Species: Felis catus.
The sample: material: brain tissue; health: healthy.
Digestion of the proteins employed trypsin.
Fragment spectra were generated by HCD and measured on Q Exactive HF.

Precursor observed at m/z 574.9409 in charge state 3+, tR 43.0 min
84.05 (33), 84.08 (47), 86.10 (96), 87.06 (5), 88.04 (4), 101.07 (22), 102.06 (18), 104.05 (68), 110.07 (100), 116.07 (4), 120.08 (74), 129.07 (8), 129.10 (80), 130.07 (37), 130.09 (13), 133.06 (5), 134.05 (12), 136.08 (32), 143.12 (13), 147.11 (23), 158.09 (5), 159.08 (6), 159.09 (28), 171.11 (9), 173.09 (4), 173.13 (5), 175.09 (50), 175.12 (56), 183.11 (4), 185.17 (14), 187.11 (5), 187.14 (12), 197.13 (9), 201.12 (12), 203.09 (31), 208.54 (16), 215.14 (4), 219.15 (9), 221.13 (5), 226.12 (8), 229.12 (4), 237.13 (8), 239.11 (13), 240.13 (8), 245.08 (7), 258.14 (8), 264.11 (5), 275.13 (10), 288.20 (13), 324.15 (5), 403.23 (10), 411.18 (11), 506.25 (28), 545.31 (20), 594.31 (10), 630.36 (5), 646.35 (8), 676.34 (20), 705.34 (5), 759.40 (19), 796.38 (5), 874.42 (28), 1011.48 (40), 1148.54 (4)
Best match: MAVSWHHDENLVER [high, 99%]
Intensity explained: 57%
Bond coverage: 9 of 13
From protein: Alpha-ketoglutarate-dependent dioxygenase FTO (FTO, A0ABI7W0K1)
Location: 225-238
Protein's organism: Felis catus
Residues the ladder does not order: V3-W5, N10-L11, V12-E13
Explained peaks:
84.05 33 imm. E-H2O
84.08 47 ?
86.10 96 imm. L/I
87.06 5 imm. N
88.04 4 imm. D
101.07 22 ?
102.06 18 imm. E
104.05 68 imm. M
110.07 100 imm. H
116.07 4 ?
120.08 74 ?
129.07 8 ?
129.10 80 ?
130.07 37 ?
130.09 13 ?
133.06 5 ?
134.05 12 ?
136.08 32 ?
143.12 13 internal AV-CO
147.11 23 ?
158.09 5 y1-NH3
159.08 6 ?
159.09 28 imm. W
171.11 9 internal AV
173.09 4 ?
173.13 5 ?
175.09 50 a2
175.12 56 y1
183.11 4 ?
185.17 14 ?
187.11 5 internal VS
187.14 12 ?
197.13 9 ?
201.12 12 internal VE-CO
203.09 31 b2
208.54 16 ?
215.14 4 ?
219.15 9 ?
221.13 5 ?
226.12 8 ?
229.12 4 internal VE
237.13 8 ?
239.11 13 ?
240.13 8 internal AVS-H2O
245.08 7 internal DE
258.14 8 internal AVS
264.11 5 ?
275.13 10 internal HH
288.20 13 ?
324.15 5 internal WH
403.23 10 y3
411.18 11 internal SWH
506.25 28 y8 2+
545.31 20 ?
594.31 10 ?
630.36 5 y5
646.35 8 ?
676.34 20 ?
705.34 5 ?
759.40 19 y6
796.38 5 y13 2+
874.42 28 y7
1011.48 40 y8
1148.54 4 y9